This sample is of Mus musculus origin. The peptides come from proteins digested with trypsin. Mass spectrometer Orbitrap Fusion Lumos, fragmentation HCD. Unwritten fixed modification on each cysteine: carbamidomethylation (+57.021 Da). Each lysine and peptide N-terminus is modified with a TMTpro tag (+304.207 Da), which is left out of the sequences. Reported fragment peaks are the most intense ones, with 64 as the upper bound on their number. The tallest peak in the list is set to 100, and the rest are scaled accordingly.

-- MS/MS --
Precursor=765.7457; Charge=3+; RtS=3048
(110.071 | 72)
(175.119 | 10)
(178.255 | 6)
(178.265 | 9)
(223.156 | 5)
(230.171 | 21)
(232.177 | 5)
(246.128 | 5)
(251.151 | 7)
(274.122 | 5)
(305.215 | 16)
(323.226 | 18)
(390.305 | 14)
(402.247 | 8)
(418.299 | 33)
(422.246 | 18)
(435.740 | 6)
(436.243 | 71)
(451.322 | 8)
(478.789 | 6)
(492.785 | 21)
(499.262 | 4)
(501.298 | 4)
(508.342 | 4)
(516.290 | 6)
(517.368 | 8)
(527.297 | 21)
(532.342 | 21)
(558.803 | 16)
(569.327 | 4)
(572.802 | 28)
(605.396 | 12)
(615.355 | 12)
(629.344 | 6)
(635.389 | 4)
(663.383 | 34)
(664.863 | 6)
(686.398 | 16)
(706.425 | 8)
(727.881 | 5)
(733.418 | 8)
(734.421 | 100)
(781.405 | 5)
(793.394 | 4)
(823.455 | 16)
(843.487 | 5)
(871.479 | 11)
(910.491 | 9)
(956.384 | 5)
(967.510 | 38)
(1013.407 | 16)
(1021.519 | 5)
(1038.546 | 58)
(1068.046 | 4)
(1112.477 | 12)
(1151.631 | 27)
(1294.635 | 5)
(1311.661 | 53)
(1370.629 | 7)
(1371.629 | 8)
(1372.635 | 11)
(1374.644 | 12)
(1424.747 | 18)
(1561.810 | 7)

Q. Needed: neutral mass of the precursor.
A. From (m/z − 1.00728) × 3 we get 2294.215 Da.

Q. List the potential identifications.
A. INMAHLCIAGSHAVNGVAR, probability 99%

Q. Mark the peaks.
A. 110.071 imm H, 175.119 y1, 223.156 HL-CO internal, 246.128 LC-CO internal, 251.151 HL internal, 274.122 LC internal, 305.215 intact tag, 390.305 a1, 402.247 y4, 418.299 b1, 436.243 b5++, 492.785 b6++, 499.262 y5-NH3, 516.290 y5, 532.342 b2, 572.802 b7++, 615.355 y6, 629.344 b8++, 635.389 a3, 663.383 b3, 664.863 b9++, 686.398 y7, 706.425 a4, 727.881 b11-H2O++, 734.421 b4, 781.405 y15++, 823.455 y8, 843.487 a5, 871.479 b5, 910.491 y9, 967.510 y10, 1021.519 y11-NH3, 1038.546 y11, 1151.631 y12, 1294.635 y13-NH3, 1311.661 y13, 1424.747 y14, 1561.810 y15